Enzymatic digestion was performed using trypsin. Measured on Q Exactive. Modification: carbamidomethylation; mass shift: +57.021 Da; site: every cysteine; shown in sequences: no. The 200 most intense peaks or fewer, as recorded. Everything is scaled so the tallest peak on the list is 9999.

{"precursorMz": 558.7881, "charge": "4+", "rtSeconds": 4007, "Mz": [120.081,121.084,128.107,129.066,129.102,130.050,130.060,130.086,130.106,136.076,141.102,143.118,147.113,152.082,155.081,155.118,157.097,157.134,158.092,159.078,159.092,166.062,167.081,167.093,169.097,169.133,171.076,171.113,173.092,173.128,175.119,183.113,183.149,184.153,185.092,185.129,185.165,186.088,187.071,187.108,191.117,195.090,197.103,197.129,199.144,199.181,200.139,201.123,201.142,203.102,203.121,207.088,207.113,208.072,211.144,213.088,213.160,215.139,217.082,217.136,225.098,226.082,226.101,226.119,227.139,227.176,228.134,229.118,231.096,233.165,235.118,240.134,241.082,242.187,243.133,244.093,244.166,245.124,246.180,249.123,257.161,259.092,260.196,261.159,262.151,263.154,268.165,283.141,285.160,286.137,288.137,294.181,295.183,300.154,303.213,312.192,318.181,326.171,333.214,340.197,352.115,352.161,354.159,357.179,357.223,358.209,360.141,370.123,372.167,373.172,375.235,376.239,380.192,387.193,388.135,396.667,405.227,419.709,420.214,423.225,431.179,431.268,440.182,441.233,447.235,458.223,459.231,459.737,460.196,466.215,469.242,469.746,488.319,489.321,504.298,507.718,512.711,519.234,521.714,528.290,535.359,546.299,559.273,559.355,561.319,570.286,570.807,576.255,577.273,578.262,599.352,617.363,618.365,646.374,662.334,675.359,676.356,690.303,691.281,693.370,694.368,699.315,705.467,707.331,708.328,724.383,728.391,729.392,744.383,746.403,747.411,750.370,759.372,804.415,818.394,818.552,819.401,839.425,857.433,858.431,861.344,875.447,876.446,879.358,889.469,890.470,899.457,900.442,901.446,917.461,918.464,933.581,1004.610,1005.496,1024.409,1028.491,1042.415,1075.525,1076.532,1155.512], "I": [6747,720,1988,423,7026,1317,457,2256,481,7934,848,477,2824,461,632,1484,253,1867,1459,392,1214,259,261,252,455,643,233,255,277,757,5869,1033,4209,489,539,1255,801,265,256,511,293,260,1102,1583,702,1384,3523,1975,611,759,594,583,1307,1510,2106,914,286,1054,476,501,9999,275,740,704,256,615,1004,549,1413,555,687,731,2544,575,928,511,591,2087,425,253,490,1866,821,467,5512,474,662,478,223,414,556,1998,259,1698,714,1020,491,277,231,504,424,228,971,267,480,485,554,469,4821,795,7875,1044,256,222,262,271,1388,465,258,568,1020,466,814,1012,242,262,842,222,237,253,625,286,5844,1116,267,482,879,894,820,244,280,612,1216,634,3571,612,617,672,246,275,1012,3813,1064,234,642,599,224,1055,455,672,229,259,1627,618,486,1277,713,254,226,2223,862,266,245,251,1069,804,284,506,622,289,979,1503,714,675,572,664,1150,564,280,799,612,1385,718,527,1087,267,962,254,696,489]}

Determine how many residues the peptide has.
The peptide has 19 residues.

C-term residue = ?
R (arginine).

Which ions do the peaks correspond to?
120.081: Imm-F, 121.084: Imm-F iso1, 158.092: y1-NH3, 169.133: int(VP-CO), 173.128: int(LS-CO), 175.119: y1, 183.113: int(LS-H2O), 183.149: int(PL-CO), 184.153: int(PL-CO) iso1, 197.103: a2, 197.129: int(VP), 199.181: int(LL-CO), 201.123: int(LS), 203.102: int(TE-CO), 207.088: b2-H2O, 211.144: int(PL), 213.088: int(TE-H2O), 215.139: int(LT), 225.098: b2, 226.101: b2 iso1, 227.176: int(LL), 231.096: int(TE), 241.082: int(EE-H2O), 243.133: int(EL), 245.124: y2-NH3, 259.092: int(EE), 262.151: y2, 263.154: y2 iso1, 294.181: int(PLT-H2O), 295.183: int(PLT-H2O) iso1, 312.192: int(PLT), 354.159: b3-H2O, 357.223: y3-H2O, 358.209: y3-NH3, 360.141: int(TEE), 370.123: int(EEE-H2O), 372.167: b3, 373.172: b3 iso1, 375.235: y3, 376.239: y3 iso1, 388.135: int(EEE), 441.233: int(PLTE), 447.235: int(FGNK), 459.231: b8++, 459.737: b8++ iso1, 488.319: y4, 489.321: y4 iso1, 519.234: b4, 576.255: b5, 599.352: y5-H2O, 617.363: y5, 618.365: y5 iso1, 690.303: b6, 699.315: int(PLTEEE), 728.391: y6-H2O, 729.392: y6-H2O iso1, 746.403: y6, 747.411: y6 iso1, 818.394: b7, 819.401: b7 iso1, 857.433: y7-H2O, 858.431: y7-H2O iso1, 875.447: y7, 876.446: y7 iso1, 889.469: a8, 899.457: b8-H2O, 900.442: b8-NH3, 901.446: b8-NH3 iso1, 917.461: b8, 918.464: b8 iso1

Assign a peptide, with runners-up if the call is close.
SHFFGNKVPLTEEEELLSR (99%)

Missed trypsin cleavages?
Cleavage was missed after K7, for a total of 1.

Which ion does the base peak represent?
m/z 225.098 corresponds to b2, i.e. the first 2 residues (SH), charge 1+.

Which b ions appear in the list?
b2, b3, b4, b5, b6, b7 and b8.

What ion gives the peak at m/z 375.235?
The annotation at m/z 375.235 is y3, which stands for the last 3 residues (LSR), charge 1+.